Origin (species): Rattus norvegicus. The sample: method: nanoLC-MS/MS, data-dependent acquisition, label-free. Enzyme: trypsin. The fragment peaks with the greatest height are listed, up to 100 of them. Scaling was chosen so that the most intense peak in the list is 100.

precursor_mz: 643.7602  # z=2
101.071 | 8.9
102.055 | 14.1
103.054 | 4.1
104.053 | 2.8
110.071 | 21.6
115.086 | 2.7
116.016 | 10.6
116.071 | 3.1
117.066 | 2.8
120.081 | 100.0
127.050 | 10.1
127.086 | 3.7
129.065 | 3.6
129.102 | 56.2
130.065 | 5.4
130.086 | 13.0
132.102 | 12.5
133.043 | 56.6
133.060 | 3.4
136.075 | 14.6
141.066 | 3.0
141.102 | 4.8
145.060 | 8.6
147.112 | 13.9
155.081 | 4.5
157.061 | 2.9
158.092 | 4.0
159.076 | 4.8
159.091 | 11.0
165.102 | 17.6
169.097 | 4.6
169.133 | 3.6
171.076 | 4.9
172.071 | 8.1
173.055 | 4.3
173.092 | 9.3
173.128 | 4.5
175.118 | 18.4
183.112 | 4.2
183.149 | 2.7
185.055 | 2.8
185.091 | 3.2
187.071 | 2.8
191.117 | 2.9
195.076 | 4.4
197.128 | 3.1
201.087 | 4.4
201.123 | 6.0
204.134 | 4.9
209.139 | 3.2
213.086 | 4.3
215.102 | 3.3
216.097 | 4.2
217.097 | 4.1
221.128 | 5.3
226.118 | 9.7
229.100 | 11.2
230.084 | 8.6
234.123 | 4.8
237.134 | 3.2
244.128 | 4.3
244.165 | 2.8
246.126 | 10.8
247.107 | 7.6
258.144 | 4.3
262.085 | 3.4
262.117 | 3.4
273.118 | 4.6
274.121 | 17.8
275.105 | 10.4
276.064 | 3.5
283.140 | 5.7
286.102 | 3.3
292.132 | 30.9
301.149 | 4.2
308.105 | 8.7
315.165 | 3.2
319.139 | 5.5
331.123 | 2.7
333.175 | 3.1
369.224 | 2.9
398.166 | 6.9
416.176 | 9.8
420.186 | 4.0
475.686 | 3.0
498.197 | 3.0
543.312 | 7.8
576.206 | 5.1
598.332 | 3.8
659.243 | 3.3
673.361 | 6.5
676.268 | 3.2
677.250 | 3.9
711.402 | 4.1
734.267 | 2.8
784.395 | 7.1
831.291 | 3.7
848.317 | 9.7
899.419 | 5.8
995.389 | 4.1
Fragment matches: 132.102 -> y1, 292.132 -> y2, 173.055 -> b2, 301.149 -> b3, 416.176 -> b4, 576.206 -> b5, 677.250 -> b6, 734.267 -> b7, 848.317 -> b8, 995.389 -> b9, 498.197 -> b9^2, 274.121 -> y2-H2O, 283.140 -> b3-H2O, 398.166 -> b4-H2O, 659.243 -> b6-H2O, 831.291 -> b8-NH3, 145.060 -> a2, 273.118 -> int TGN, 319.139 -> int GNF, 420.186 -> int TGNF, 120.081 -> imm. F, 133.043 -> imm. C(cam)
Rank 1: GDKDC(cam)TGNFC(cam)L
Match probability: 0.99
Mods: carbamidomethylation on C5 and carbamidomethylation on C10; Theoretical neutral mass: 1285.5067 Da; Precursor error: -0.7 ppm; Share of listed intensity explained: 37%; Bond coverage: 9 of 10; Precursor neutral mass: 1285.506 Da